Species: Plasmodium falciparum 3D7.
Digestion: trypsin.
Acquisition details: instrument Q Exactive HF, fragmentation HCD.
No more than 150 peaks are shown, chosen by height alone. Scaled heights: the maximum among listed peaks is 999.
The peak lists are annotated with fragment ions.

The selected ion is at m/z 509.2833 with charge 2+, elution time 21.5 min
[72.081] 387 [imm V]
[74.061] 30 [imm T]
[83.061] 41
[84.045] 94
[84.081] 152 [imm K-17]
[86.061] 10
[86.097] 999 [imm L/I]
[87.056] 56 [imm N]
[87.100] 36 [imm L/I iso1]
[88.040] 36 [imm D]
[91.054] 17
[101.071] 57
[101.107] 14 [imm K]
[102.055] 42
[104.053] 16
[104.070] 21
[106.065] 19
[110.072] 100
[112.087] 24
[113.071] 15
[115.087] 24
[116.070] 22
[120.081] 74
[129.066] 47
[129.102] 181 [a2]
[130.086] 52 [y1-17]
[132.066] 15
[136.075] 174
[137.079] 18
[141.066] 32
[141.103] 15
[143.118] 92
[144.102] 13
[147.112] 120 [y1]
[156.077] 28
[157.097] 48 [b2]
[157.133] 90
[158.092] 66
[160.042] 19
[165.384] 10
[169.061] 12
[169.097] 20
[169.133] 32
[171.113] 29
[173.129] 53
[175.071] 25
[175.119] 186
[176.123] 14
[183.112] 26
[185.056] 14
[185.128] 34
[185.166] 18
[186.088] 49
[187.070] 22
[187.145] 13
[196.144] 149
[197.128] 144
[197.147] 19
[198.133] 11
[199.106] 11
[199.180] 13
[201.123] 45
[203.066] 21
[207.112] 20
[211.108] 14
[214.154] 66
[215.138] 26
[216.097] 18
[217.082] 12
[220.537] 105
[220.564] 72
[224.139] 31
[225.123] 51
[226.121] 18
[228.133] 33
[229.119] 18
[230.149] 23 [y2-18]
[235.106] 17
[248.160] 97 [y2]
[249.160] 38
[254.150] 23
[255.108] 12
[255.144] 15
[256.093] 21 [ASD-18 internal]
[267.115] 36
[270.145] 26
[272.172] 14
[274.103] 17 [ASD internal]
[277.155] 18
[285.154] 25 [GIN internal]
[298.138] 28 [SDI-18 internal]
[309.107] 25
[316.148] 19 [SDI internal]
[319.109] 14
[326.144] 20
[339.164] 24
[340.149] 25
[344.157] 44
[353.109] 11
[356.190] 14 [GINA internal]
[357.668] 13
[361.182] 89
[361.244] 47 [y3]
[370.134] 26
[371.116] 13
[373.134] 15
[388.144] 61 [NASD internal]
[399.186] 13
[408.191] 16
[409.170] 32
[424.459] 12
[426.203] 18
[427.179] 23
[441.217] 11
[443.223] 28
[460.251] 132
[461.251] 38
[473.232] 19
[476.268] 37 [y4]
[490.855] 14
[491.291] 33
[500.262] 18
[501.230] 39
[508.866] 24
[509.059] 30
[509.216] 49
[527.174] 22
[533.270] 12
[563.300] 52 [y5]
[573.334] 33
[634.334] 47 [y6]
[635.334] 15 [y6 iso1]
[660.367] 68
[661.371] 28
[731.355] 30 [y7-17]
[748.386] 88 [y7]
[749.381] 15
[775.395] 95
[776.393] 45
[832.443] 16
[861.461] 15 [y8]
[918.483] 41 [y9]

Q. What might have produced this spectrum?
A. VGINASDITK 0.99

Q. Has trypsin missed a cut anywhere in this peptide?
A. Zero missed sites.

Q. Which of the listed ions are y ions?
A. y1, y2, y3, y4, y5, y6, y7, y8 and y9.